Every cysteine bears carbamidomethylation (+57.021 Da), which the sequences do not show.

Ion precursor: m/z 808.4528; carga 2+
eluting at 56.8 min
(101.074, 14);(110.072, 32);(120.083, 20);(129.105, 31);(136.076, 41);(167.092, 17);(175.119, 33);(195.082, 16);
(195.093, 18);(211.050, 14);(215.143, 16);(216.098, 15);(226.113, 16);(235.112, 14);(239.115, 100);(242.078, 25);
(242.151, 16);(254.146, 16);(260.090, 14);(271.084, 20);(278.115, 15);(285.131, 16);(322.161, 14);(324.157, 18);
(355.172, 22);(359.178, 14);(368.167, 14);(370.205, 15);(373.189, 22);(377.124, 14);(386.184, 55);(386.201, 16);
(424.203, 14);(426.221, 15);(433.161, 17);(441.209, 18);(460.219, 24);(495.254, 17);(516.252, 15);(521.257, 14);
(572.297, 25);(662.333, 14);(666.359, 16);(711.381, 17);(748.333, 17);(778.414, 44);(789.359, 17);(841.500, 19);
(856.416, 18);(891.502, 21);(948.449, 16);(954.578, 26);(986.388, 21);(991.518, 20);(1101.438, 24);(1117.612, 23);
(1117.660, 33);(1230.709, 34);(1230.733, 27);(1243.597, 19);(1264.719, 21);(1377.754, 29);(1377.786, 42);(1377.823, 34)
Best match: THFLYILRPSQQL
Match confidence: 0.90
Modified residues: none
Elemental formula: C76H118N20O19
Calculated monoisotopic mass: 1614.8882 Da
Intensity explained: 33%
Backbone bonds with an ion: 5 of 12
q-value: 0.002
Protein's organism: Mus musculus
Measured neutral mass: 1614.891 Da
Explained peaks: 572.30 (y5) | 841.50 (y7) | 954.58 (y8) | 1230.71 (y10) | 1377.79 (y11) | 239.12 (b2) | 386.18 (b3) | 662.33 (b5) | 242.15 (y2-H2O) | 711.38 (y6-NH3) | 368.17 (b3-H2O) | 441.21 (int(PSQQ)) | 110.07 (imm(H)) | 120.08 (imm(F)) | 136.08 (imm(Y))

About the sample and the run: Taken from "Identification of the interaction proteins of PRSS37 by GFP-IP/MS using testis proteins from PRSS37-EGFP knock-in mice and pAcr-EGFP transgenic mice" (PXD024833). Species of origin: Mus musculus. The sample: material: testis; genotype: pAcr-EGFP transgenic; extract: anti-GFP immunoprecipitation. The digestion used trypsin. Spectra from TripleTOF 5600.